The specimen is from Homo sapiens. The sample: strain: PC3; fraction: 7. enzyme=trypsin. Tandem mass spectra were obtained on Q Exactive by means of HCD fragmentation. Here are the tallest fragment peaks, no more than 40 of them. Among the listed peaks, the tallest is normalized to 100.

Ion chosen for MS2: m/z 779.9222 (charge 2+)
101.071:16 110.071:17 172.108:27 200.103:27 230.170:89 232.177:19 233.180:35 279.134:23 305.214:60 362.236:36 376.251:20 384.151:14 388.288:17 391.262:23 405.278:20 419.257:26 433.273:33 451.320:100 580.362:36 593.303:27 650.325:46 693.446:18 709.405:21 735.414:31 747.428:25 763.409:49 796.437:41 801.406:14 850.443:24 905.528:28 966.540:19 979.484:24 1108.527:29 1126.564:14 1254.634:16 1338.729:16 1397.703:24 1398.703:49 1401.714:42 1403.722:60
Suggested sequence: (tmtpro)-GAC(cam)GLSEEK(tmtpro), near certain
Molecular formula: C53[13C]14H113N13[15N]4O22S | Calculated mass: 1557.8318 Da | Bonds covered: 8 of 8 | Protein's organism: Homo sapiens | Neutral mass: 1557.830 Da | Cleavage: one end was not made by the enzyme | Stretches of unproven order: none
Peaks accounted for:
305.21 → intact tag
362.24 → b1
405.28 → a2
433.27 → b2
451.32 → y1
580.36 → y2
593.30 → b3
650.33 → b4
709.41 → y3
735.41 → a5
763.41 → b5
796.44 → y4
850.44 → b6
966.54 → y6
979.48 → b7
1108.53 → b8
1126.56 → y7